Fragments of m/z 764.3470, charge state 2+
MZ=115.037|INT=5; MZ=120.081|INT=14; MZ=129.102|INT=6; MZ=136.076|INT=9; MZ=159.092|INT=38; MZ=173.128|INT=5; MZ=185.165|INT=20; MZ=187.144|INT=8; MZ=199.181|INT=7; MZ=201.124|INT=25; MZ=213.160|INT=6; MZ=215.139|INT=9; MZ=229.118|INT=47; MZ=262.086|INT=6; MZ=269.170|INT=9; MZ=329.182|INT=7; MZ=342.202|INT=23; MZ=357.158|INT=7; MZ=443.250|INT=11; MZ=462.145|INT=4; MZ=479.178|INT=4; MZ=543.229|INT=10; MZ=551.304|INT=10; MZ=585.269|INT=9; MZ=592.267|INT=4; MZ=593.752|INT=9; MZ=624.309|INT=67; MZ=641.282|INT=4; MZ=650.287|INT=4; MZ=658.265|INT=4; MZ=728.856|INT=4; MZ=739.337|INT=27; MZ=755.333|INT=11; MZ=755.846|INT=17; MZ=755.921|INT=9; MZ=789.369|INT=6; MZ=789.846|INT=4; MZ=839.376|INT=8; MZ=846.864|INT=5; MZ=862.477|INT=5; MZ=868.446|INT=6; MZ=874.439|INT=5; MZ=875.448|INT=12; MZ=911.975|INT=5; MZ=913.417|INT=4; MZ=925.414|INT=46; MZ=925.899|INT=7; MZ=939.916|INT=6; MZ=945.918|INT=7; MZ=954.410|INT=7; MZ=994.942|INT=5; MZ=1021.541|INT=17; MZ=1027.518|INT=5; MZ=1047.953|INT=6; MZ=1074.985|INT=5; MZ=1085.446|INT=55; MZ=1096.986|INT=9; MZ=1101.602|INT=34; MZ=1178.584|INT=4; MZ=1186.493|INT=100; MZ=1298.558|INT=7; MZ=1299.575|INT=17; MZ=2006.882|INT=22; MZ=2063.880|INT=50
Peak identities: {"269.170": "y2", "624.309": "y5", "739.337": "y6", "925.414": "y7", "1085.446": "y8", "543.229": "y8 2+", "1186.493": "y9", "593.752": "y9 2+", "1299.575": "y10", "650.287": "y10 2+", "229.118": "b2", "342.202": "b3", "443.250": "b4", "641.282": "y10-H2O 2+", "585.269": "b5-H2O", "201.124": "a2", "187.144": "internal LT-CO", "215.139": "internal LT", "262.086": "internal TC(cam)", "462.145": "internal C(cam)WD", "159.092": "immonium W"}
Leading candidate: DLLTC(cam)WDPEENK(+8)
Confidence in the match: 99%
Modifications: carbamidomethylation on C5 and a heavy SILAC label on K12; Theoretical neutral mass: 1526.6803 Da; Intensity explained: 57%; Residues whose order the peaks leave open: D1-L2, P8-E10, N11-K12

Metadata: Sample origin: Homo sapiens. The study identifies proteins that interact with PD-1 in Jurkat T cells expressing Twin-Strep-tagged PD-1 after contact with SILAC heavy-labelled Raji B cells, expressing or lacking PD-L1, that present the superantigen SEE. Cells were analysed before stimulation and after 2 min of stimulation, in three independent replicates. Sample conditions: strain: Jurkat T cells with heavy-labelled Raji B cells; material: PD-1-OST affinity-purified complexes from cell lysate; extract: Strep-Tactin affinity purification. Proteolysis was carried out with trypsin. The measurements were made on Orbitrap Fusion Lumos. Peaks come from MaxQuant's processed lists, in which most multiply charged fragments are given as 1+.